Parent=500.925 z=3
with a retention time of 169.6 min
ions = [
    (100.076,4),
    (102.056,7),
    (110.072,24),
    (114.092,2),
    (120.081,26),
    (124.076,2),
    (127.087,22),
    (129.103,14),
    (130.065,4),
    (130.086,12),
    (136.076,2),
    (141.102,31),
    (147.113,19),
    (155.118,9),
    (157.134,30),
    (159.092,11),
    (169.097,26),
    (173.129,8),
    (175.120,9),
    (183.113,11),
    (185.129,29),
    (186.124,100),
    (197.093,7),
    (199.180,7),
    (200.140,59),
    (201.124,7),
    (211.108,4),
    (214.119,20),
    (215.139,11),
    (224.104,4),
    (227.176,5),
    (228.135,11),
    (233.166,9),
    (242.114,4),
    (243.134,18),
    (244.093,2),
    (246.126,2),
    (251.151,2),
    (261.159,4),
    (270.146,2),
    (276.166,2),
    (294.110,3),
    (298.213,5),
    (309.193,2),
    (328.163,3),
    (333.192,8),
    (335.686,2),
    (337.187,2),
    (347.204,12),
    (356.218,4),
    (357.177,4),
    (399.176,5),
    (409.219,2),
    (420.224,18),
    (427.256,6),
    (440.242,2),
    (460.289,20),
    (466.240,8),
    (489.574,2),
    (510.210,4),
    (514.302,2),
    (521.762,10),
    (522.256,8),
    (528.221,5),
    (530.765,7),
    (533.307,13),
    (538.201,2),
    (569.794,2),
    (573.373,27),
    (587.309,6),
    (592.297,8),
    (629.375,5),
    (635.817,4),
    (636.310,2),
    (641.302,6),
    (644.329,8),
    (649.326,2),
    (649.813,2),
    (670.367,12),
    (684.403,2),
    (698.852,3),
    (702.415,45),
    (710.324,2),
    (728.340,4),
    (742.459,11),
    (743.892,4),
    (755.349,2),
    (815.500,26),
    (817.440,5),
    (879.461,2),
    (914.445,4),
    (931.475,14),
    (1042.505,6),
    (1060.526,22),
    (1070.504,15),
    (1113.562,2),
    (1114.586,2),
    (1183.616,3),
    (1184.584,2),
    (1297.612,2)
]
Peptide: NVNIQ[+0.9840]NFHISWK
Match confidence: near certain
Also possible: none
Modified residues: deamidation on Q5
Formula: C69H101N19O19
Cleavages seen: 10 of 11
Protein's organism: Homo sapiens
Order taken from the database: N1-V2
Ion assignments: y1+ 147.113, y2+ 333.192, y3+ 420.224, y4+ 533.307, y5+ 670.367, y5++ 335.686, y6+ 817.440, y6++ 409.219, y7+ 931.475, y7++ 466.240, y8+ 1060.526, y8++ 530.765, y9++ 587.309, y10++ 644.329, b2+ 214.119, b3+ 328.163, y1-H2O+ 129.103, y1-NH3+ 130.086, y7-NH3+ 914.445, y8-H2O+ 1042.505, y8-H2O++ 521.762, y8-NH3++ 522.256, y10-NH3++ 635.817, b2-NH3+ 197.093, a2+ 186.124, internal NIQ[+0.9840] 357.177, internal NFH 399.176, internal Q[+0.9840]NFH 528.221, immonium H 110.072, immonium F 120.081, immonium W 159.092

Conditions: The sample comes from Homo sapiens. Experimental condition: material: cells; extract: HLA class I bound peptides (immunoprecipitation); fraction: SCX fraction 3. Fragmentation: HCD.